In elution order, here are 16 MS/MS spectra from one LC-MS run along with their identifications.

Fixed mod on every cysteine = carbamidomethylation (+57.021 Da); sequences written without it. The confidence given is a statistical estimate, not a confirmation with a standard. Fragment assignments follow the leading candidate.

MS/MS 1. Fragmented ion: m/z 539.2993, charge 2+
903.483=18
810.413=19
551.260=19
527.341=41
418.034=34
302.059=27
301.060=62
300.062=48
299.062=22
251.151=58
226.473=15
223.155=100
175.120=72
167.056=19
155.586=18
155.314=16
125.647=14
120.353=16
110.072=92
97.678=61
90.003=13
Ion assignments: 175.120 -> y1 +R; 527.341 -> y4 +VPR; 251.151 -> b2 +HI; 551.260 -> b5 +GQD; 903.483 -> b8 +VPR; 223.155 -> a2; 110.072 -> immonium H
Rank 1: HIGQDVPRR 90%

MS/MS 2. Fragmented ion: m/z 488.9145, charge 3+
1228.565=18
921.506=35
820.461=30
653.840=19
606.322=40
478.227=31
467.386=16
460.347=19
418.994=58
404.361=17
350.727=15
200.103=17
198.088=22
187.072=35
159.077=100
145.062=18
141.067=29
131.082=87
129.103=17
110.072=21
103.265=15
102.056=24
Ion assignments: 478.227 -> y4; 606.322 -> y5 +K; 820.461 -> y7 +TL; 921.506 -> y8 +T; 653.840 -> y12++; 159.077 -> b2 +AS; 141.067 -> b2-H2O; 198.088 -> b3-H2O; 131.082 -> a2; 145.062 -> internal SG; 187.072 -> internal GE; 200.103 -> internal AQ; 102.056 -> immonium E
Rank 1: ASGEAQTTLKESSR 90%

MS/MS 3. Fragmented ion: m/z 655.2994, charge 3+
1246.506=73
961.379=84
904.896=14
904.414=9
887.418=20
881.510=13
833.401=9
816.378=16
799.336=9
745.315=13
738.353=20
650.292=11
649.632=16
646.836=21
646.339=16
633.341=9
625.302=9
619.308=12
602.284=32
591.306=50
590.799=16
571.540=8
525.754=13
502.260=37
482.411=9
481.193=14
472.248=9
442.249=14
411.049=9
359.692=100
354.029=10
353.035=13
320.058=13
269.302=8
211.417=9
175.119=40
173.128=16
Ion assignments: 175.119 -> y1 +R; 619.308 -> y5; 359.692 -> y6++ +V; 833.401 -> y7 +D; 502.260 -> y9++ +VA; 738.353 -> y14++; 961.379 -> b9; 481.193 -> b9++; 1246.506 -> b12 +VAD; 442.249 -> y4-NH3; 602.284 -> y5-NH3; 816.378 -> y7-NH3; 887.418 -> y8-NH3
Rank 1: CGDRNAATDVADVCAGRR 90%

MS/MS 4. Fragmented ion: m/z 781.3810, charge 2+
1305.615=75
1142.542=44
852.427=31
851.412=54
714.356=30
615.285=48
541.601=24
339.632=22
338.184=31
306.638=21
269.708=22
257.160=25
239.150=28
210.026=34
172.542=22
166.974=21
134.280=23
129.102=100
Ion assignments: 338.184 -> y2 +YR; 615.285 -> y4 +YN; 714.356 -> y5 +V; 851.412 -> y6 +H; 1142.542 -> y8 +YQ; 1305.615 -> y9 +Y; 257.160 -> b2 +KQ; 239.150 -> b2-H2O
Rank 1: KQYYQHVYNYR 99%

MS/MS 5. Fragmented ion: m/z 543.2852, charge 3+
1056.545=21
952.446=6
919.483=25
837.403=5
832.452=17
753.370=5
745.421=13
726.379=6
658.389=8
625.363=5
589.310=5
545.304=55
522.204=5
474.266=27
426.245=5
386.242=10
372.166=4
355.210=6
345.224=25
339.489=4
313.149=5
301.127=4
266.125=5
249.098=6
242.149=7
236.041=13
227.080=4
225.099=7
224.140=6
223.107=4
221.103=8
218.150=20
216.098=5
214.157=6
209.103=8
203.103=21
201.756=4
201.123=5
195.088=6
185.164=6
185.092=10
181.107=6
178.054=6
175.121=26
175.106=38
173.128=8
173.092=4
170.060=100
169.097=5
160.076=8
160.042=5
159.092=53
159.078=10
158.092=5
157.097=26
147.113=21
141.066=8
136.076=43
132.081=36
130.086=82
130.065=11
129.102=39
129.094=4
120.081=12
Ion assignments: 175.121 -> y1 +R; 345.224 -> y3 +AV; 474.266 -> y4 +E; 545.304 -> y5 +A; 658.389 -> y6 +I; 745.421 -> y7 +S; 832.452 -> y8 +S; 919.483 -> y9 +S; 1056.545 -> y10 +H; 203.103 -> b2 +TT; 158.092 -> y1-NH3; 185.092 -> b2-H2O; 313.149 -> b3-H2O; 952.446 -> b9-H2O; 175.106 -> a2
Rank 1: TTQLQHSSSIAEAVR 99%

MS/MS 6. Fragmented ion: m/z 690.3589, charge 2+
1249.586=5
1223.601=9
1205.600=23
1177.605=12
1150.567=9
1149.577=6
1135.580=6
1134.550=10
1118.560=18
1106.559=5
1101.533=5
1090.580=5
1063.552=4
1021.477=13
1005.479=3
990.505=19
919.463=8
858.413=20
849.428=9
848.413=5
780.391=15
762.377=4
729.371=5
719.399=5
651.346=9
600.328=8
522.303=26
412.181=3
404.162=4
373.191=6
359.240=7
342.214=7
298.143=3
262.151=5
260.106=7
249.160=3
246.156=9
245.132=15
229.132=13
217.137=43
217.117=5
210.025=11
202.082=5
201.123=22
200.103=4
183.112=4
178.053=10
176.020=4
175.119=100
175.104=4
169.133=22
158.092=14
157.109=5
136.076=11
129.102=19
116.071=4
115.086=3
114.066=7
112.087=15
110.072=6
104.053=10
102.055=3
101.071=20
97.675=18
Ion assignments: 175.119 -> y1 +R; 246.156 -> y2 +A; 359.240 -> y3 +L; 522.303 -> y4 +Y; 651.346 -> y5 +E; 780.391 -> y6 +E; 1135.580 -> y9 +QAR; 245.132 -> b2 +IM; 373.191 -> b3 +Q; 600.328 -> b5 +AR; 729.371 -> b6 +E; 858.413 -> b7 +E; 1021.477 -> b8 +Y; 1205.600 -> b10 +LA; 157.109 -> y1-H2O; 158.092 -> y1-NH3; 229.132 -> y2-NH3; 342.214 -> y3-NH3; 762.377 -> y6-H2O; 919.463 -> y7-NH3; 990.505 -> y8-NH3; 1118.560 -> y9-NH3; 217.137 -> a2; 1177.605 -> a10; 200.103 -> internal QA; 260.106 -> internal MQ; 101.071 -> immonium Q; 102.055 -> immonium E; 104.053 -> immonium M; 112.087 -> immonium R-NH3; 136.076 -> immonium Y
Rank 1: IMQAREEYLAR 99%

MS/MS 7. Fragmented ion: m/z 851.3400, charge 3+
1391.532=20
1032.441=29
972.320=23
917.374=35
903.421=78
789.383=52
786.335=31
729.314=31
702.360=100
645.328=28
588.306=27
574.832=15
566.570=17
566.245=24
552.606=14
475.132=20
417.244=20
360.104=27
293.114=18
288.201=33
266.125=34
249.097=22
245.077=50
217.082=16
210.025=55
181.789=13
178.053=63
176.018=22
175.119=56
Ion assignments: 175.119 -> y1 +R; 288.201 -> y2 +I; 417.244 -> y3 +E; 588.306 -> y5 +GN; 645.328 -> y6 +G; 702.360 -> y7 +G; 789.383 -> y8 +S; 903.421 -> y9 +N; 266.125 -> b2 +HQ; 566.245 -> b4 +WN; 729.314 -> b5 +Y; 786.335 -> b6 +G; 917.374 -> b7 +M; 249.097 -> b2-NH3; 217.082 -> internal DE-CO; 245.077 -> internal DE; 360.104 -> internal DED; 475.132 -> internal DEDD
Rank 1: HQWNYGMDEDDEENSGGGNEIR 99%

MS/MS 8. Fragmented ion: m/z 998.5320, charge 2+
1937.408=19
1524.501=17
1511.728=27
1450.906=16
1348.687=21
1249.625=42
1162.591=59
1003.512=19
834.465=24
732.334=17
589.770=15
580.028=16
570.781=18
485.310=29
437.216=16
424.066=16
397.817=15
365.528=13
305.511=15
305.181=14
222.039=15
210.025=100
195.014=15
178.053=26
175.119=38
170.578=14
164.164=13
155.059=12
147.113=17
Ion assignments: 147.113 -> y1 +K; 305.181 -> y3 +SA; 1162.591 -> y10; 1249.625 -> y11 +S; 1348.687 -> y12 +V; 1511.728 -> y13 +Y; 485.310 -> b5; 834.465 -> b8 +YVS
Rank 1: KVTGVYVSPPQVCYLSAK 90%

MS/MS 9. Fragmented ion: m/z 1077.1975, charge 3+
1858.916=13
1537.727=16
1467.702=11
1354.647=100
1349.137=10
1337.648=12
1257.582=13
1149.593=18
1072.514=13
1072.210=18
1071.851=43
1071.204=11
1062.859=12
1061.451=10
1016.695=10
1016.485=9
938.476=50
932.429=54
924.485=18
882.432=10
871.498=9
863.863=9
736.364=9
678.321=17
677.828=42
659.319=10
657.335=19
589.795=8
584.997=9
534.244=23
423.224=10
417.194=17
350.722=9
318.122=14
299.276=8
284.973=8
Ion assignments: 534.244 -> y4; 932.429 -> y8; 1061.451 -> y9 +E; 1257.582 -> y11 +PV; 1354.647 -> y12 +P; 677.828 -> y12++; 1467.702 -> y13 +L; 417.194 -> b3 +RME; 659.319 -> b5 +LE; 657.335 -> b10++; 736.364 -> b12++ +AS; 938.476 -> b15++ +QYL; 1149.593 -> b19++; 318.122 -> y2-NH3; 1858.916 -> b15-NH3; 1071.204 -> prec-H2O+++; 423.224 -> internal PPVE
Rank 1: RMELEQQRIEASQYLPPVEPTAEQACR 90%

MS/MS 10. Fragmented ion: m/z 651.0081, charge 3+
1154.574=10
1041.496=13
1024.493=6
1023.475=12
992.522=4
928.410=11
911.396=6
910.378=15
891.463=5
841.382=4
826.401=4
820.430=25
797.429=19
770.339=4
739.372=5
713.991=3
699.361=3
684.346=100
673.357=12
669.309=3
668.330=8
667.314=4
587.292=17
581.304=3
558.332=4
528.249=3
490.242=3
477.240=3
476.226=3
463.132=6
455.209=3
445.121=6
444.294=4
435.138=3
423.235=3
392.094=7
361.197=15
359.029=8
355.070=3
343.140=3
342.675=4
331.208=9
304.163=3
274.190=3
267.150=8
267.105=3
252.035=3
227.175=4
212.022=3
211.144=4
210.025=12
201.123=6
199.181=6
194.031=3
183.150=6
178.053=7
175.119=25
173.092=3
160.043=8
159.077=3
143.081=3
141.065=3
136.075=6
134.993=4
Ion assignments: 175.119 -> y1 +R; 361.197 -> y2 +W; 490.242 -> y3 +E; 587.292 -> y4 +P; 684.346 -> y5 +P; 342.675 -> y5++; 797.429 -> y6 +L; 143.081 -> b2 +AA; 770.339 -> b8; 841.382 -> b9 +A; 928.410 -> b10 +S; 1041.496 -> b11 +L; 1154.574 -> b12 +L; 667.314 -> y5-NH3; 1023.475 -> b11-H2O; 141.065 -> internal AS-H2O; 159.077 -> internal AS; 173.092 -> internal TA; 183.150 -> internal LP-CO; 199.181 -> internal LL-CO; 201.123 -> internal SL; 211.144 -> internal LP; 227.175 -> internal LL
Rank 1: AASSHNTTASLLLPPEWR 99%

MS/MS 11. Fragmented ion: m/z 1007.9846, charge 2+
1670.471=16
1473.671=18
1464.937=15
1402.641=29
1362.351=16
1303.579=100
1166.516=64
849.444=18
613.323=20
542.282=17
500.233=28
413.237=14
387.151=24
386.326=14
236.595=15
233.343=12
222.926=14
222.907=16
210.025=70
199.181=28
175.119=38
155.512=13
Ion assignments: 175.119 -> y1 +R; 1166.516 -> y10; 1303.579 -> y11 +H; 1402.641 -> y12 +V; 1473.671 -> y13 +A; 413.237 -> b4; 542.282 -> b5 +E; 613.323 -> b6 +A; 849.444 -> b8 +VH; 199.181 -> a2; 387.151 -> internal DAEA
Rank 1: LIDAEAVHGDEQAFWSAR 90%

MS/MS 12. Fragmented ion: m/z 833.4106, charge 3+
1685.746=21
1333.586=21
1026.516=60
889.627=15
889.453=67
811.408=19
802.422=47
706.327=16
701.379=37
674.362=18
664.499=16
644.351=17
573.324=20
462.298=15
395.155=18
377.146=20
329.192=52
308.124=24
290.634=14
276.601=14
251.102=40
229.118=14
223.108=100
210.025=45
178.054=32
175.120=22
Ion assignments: 175.120 -> y1 +R; 329.192 -> y3 +PG; 573.324 -> y5 +MI; 644.351 -> y6 +A; 701.379 -> y7 +G; 802.422 -> y8 +T; 889.453 -> y9 +S; 1026.516 -> y10 +H; 251.102 -> b2 +SY; 308.124 -> b3 +G; 395.155 -> b4 +S; 377.146 -> b4-H2O; 223.108 -> a2
Rank 1: SYGSVSAFKDSVMLHSTGAMIPGR 90%

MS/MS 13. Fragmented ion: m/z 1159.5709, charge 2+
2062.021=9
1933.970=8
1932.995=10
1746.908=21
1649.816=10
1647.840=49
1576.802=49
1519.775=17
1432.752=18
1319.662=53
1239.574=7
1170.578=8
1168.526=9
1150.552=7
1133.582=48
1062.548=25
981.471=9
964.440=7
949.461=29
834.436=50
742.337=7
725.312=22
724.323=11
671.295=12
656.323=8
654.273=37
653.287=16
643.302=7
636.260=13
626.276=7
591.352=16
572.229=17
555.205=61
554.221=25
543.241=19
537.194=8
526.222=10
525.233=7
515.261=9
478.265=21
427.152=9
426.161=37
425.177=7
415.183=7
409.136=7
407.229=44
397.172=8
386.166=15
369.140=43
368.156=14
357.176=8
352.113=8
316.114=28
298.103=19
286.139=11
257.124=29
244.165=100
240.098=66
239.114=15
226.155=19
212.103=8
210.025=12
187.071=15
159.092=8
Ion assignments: 244.165 -> y2 +PK; 407.229 -> y3 +Y; 478.265 -> y4 +A; 591.352 -> y5 +L; 834.436 -> y8 +GGE; 949.461 -> y9 +D; 1062.548 -> y10 +L; 1133.582 -> y11 +A; 1319.662 -> y12 +W; 1432.752 -> y13 +L; 1519.775 -> y14 +S; 1576.802 -> y15 +G; 1647.840 -> y16 +A; 1746.908 -> y17 +V; 2062.021 -> y20 +EGE; 257.124 -> b2 +QQ; 386.166 -> b3 +E; 572.229 -> b5 +GE; 671.295 -> b6 +V; 742.337 -> b7 +A; 226.155 -> y2-H2O; 239.114 -> b2-H2O; 240.098 -> b2-NH3; 368.156 -> b3-H2O; 369.140 -> b3-NH3; 425.177 -> b4-H2O; 426.161 -> b4-NH3; 554.221 -> b5-H2O; 555.205 -> b5-NH3; 653.287 -> b6-H2O; 654.273 -> b6-NH3; 724.323 -> b7-H2O; 725.312 -> b7-NH3; 981.471 -> b10-H2O; 1168.526 -> b11-NH3; 1239.574 -> b12-NH3; 643.302 -> a6; 1150.552 -> prec-H2O++; 187.071 -> internal EG; 286.139 -> internal GEV; 298.103 -> internal EGE-H2O; 316.114 -> internal EGE; 357.176 -> internal GEVA; 415.183 -> internal EGEV; 159.092 -> immonium W
Rank 1: QQEGEVAGSLWALDGGELAYPK 99%

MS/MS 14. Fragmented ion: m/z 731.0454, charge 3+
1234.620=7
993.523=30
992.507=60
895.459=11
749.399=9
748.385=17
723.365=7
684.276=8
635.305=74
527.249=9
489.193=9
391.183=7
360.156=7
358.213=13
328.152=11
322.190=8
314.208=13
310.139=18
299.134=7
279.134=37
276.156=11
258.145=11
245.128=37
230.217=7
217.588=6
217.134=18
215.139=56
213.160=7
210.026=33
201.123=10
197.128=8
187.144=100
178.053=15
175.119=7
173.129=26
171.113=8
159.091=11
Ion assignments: 276.156 -> y2 +EK; 391.183 -> y3 +D; 635.305 -> y5 +PF; 748.385 -> y6 +L; 895.459 -> y7 +F; 992.507 -> y8 +P; 215.139 -> b2 +TI; 314.208 -> b3 +V; 258.145 -> y2-H2O; 197.128 -> b2-H2O; 187.144 -> a2; 171.113 -> internal VA; 213.160 -> internal IV; 217.134 -> internal PF-CO; 245.128 -> internal PF; 310.139 -> internal EPT-H2O; 328.152 -> internal EPT; 358.213 -> internal LPF; 360.156 -> internal PFD
Rank 1: TIVATGSEPTELPFLPFDEK 90%

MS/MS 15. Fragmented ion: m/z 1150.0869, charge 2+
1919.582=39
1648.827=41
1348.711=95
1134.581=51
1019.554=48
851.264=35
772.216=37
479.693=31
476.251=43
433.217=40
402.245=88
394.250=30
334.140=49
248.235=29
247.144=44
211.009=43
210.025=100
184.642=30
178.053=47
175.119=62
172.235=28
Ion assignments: 175.119 -> y1 +R; 402.245 -> y3 +VQ; 1019.554 -> y8; 1134.581 -> y9 +D; 1348.711 -> y11 +TL; 247.144 -> b2 +VF; 334.140 -> internal FAD
Rank 1: VFADAFDGKTLDEILFDVQR 90%

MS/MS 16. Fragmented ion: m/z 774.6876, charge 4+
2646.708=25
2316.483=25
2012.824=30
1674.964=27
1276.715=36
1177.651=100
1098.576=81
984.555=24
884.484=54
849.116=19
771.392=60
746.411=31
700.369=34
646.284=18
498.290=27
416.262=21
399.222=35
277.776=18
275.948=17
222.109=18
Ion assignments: 416.262 -> y3 +QLR; 1177.651 -> y9; 1276.715 -> y10 +V; 700.369 -> b6; 771.392 -> b7 +A; 884.484 -> b8 +L; 1098.576 -> b10 +VD; 399.222 -> internal DALV; 498.290 -> internal PTTVV
Rank 1: SIRVEDALVDPLLPTTVVPLHWLDQLR 90%

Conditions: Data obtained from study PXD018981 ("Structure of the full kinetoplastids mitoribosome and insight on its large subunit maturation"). The study's record names Leishmania tarentolae and Trypanosoma cruzi cruzi. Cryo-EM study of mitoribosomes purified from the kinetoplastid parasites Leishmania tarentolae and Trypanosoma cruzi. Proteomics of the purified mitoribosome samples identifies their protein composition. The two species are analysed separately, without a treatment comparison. The protein sample was treated with trypsin for digestion. The fragmentation method was HCD, and the measurements were made on Q Exactive.